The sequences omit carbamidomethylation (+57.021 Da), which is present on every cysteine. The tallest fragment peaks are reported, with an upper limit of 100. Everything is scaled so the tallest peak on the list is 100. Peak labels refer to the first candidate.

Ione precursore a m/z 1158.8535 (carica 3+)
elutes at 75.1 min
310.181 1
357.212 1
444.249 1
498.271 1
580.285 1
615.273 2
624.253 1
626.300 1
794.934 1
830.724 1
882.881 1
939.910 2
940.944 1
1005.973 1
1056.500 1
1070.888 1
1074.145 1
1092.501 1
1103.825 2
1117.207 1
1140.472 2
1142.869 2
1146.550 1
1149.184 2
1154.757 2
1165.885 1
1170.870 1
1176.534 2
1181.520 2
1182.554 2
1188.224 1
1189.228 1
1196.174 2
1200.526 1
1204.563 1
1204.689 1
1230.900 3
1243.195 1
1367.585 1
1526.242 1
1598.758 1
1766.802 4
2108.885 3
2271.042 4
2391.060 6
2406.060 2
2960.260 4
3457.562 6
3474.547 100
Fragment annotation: y11(2+) = 580.29 | y15 = 1766.80 | y17(2+) = 1005.97 | y19 = 2271.04 | y20(2+) = 1200.53 | y25 = 2960.26 | b4 = 357.21 | b5 = 444.25 | b13 = 1367.59 | parent = 3474.55
Possible peptides:
1. AVSVSAEDQGMEYPMICWNFGRPDENGVTSK: 90%
Elemental formula: C148H224N40O51S3; Theoretical neutral mass: 3473.5326 Da; Error: +1.7 ppm; Intensity explained: 64%; Protein's organism: Flavobacterium johnsoniae; Measured neutral mass: 3473.539 Da

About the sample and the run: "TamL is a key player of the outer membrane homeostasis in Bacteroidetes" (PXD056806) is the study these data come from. Sampled organism(s): Flavobacterium johnsoniae. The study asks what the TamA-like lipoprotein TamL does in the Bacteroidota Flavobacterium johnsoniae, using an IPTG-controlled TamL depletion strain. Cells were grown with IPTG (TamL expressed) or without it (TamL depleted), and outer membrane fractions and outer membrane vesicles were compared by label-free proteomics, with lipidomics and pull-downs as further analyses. Conditions of this sample: medium: CYE medium. Peptides were generated by digestion with trypsin. The instrument was timsTOF Pro.